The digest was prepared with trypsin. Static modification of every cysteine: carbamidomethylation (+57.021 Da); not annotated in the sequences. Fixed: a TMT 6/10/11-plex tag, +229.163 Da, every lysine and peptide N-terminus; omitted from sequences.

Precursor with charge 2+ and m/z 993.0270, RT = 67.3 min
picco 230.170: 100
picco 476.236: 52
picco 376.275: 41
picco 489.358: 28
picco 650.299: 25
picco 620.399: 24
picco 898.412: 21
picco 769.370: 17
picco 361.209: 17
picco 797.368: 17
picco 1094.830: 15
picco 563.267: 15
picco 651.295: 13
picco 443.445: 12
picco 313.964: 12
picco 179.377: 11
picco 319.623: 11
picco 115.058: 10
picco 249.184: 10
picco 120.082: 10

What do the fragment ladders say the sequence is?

Charge 2+ and m/z 993.0270 put the neutral mass of the precursor at 1984.039 Da.

Here is the y series, read from the C-terminus and starting from water plus a proton (19.018):
y1 376.275: +357.257 = K(+229.16)
y2 489.358: +113.083 = L/I
y3 620.399: +131.041 = M
The last y ion falls 1364.65 short of MH+, which corresponds to a stretch that the mass alone does not identify

b ions: N-terminus first, starting mass one proton (1.007):
b1 361.209: +360.202 = M with the terminal +229.16
b2 476.236: +115.027 = D
b3 563.267: +87.031 = S
b4 650.299: +87.032 = S
b5 797.368: +147.069 = F
b6 898.412: +101.044 = T

Joining the ladders at b 898.412 and y 620.399: 467.24 = a stretch that the mass alone does not identify

These singly charged ions give only part of the sequence: MDSSFT(467.24 Da)MLK. I and L are not distinguished.

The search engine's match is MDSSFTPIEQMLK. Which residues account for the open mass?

PIEQ accounts for the 467.24 gap (calc. 467.238).
The whole peptide comes to 1984.042 Da, against 1984.039 measured.

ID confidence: confident
Peak annotations: 120.082 (immonium F), 230.170 (whole tag), 361.209 (b(1)), 376.275 (y(1)), 476.236 (b(2)), 489.358 (y(2)), 563.267 (b(3)), 620.399 (y(3)), 650.299 (b(4)), 769.370 (a(5)), 797.368 (b(5)), 898.412 (b(6))